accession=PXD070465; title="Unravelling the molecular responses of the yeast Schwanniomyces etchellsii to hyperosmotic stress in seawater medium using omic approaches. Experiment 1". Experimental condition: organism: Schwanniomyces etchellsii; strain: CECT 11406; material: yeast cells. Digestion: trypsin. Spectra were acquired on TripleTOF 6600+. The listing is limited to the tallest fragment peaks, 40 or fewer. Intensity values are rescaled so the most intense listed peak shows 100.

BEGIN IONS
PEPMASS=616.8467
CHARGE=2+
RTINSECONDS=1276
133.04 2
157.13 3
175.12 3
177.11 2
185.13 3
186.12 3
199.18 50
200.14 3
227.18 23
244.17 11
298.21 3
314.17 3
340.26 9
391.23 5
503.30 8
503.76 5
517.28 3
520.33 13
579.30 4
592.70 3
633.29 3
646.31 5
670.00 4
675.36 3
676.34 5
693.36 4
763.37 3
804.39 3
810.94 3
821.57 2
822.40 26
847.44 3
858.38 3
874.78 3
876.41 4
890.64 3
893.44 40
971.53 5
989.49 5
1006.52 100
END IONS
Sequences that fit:
1. LILAENTSFPK | 0.99
Calculated monoisotopic mass: 1231.6812 Da | Error: -1.9 ppm | Explained intensity: 78% | Cleavages seen: 6 of 10 | Order not shown by the fragments: N6-S8, P10-K11
Annotated peaks:
- 199.18: a2
- 227.18: b2
- 244.17: y2
- 314.17: internal LAE
- 340.26: b3
- 391.23: y3
- 503.76: y9(2+)
- 675.36: y6-H2O
- 676.34: y6-NH3
- 693.36: y6
- 804.39: y7-H2O
- 822.40: y7
- 876.41: y8-NH3
- 893.44: y8
- 971.53: b9-H2O
- 989.49: y9-NH3
- 1006.52: y9